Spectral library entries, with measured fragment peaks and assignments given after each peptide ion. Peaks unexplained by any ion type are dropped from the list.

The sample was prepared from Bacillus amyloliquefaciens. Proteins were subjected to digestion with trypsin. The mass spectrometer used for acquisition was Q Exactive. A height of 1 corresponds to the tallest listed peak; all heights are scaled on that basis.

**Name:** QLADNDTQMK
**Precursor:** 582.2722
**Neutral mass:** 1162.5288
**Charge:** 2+
MZ           intensity    ion
--------------------------------------
101.07       0.370        a1
104.05       0.124        imm M
129.10       0.654        y1-H2O
130.09       0.466        y1-NH3
147.11       0.836        y1
187.07       0.148        int. AD
214.16       0.763        a2
224.14       0.304        b2-H2O
225.12       0.179        b2-NH3
230.11       0.120        int. TQ
242.15       0.193        b2
278.15       0.428        y2
295.18       0.121        b3-H2O
296.16       0.173        b3-NH3
313.19       0.166        b3
388.20       0.101        y3-H2O
389.18       0.179        y3-NH3
406.21       0.170        y3
410.20       0.127        b4-H2O
507.26       0.415        y4
573.27       0.386        precursor-H2O²⁺
622.29       0.232        y5
639.27       0.228        b6-H2O
719.30       0.107        y6-NH3
736.33       0.486        y6
740.32       0.110        b7-H2O
834.33       0.184        y7-NH3
851.36       0.607        y7
868.38       0.218        b8-H2O
904.38       0.123        y8-H2O
905.36       0.109        y8-NH3
922.39       1.000        y8
1035.48      0.111        y9
Certainty: 99%

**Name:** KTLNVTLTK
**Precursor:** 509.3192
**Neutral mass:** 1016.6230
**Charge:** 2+
MZ           intensity    ion
--------------------------------------
101.11       0.048        a1
129.10       1.000        y1-H2O
130.09       0.275        y1-NH3
147.11       0.238        y1
187.14       0.076        int. TL-CO
215.14       0.051        int. TL
230.15       0.057        b2
248.16       0.269        y2
361.25       0.079        y3
428.25       0.051        int. TLNV
462.29       0.177        y4
561.37       0.051        y5
658.39       0.042        y6-NH3
675.40       0.192        y6
788.49       0.281        y7
871.52       0.070        b8
889.54       0.353        y8
Certainty: 99%

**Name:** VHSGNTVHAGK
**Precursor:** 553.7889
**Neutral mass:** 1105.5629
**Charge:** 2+
MZ           intensity    ion
--------------------------------------
110.07       0.896        imm H
129.10       0.192        y1-H2O
130.09       0.038        y1-NH3
147.11       0.056        y1
186.12       0.034        y2-H2O
187.11       0.038        y2-NH3
204.13       0.159        y2
209.10       0.052        int. HA
209.14       0.218        a2
225.10       0.070        int. HS
237.14       0.962        b2
275.17       0.230        y3
324.16       0.135        b3
394.22       0.050        y4-H2O
412.23       0.354        y4
495.25       0.267        y10-H2O²⁺
504.26       0.440        y10²⁺
544.79       0.133        precursor-H2O²⁺
545.28       0.034        precursor-NH3²⁺
568.28       0.058        a6
578.27       0.041        b6-H2O
596.28       0.175        b6
677.33       0.102        b7-H2O
695.35       0.040        b7
783.41       0.212        y8
852.44       0.138        y9-H2O
870.44       1.000        y9
Certainty: 99%

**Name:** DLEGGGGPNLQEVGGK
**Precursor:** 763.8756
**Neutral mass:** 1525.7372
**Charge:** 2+
MZ           intensity    ion
--------------------------------------
102.05       0.056        imm E
129.10       0.147        y1-H2O
147.11       0.150        y1
186.12       0.031        y2-H2O
201.12       1.000        a2
204.13       0.107        y2
212.10       0.032        int. PN
229.12       0.353        b2
261.16       0.455        y3
360.22       0.124        y4
471.25       0.166        y9²⁺
489.27       0.154        y5
599.31       0.037        y6-H2O
600.30       0.100        y6-NH3
617.32       0.148        y6
730.41       0.063        y7
941.51       0.192        y9
998.52       0.119        y10
1055.54      0.148        y11
1112.56      0.154        y12
1169.59      0.385        y13
Certainty: 99%

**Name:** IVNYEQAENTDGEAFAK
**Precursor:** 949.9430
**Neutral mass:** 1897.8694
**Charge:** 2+
MZ           intensity    ion
--------------------------------------
136.08       0.159        imm Y
185.17       0.266        a2
213.16       0.373        b2
327.20       0.268        b3
365.22       0.211        y3
436.26       0.282        y4
952.44       0.270        y9
1081.47      0.185        y10
1152.52      0.633        y11
1280.59      1.000        y12
1409.62      0.270        y13
Certainty: 99%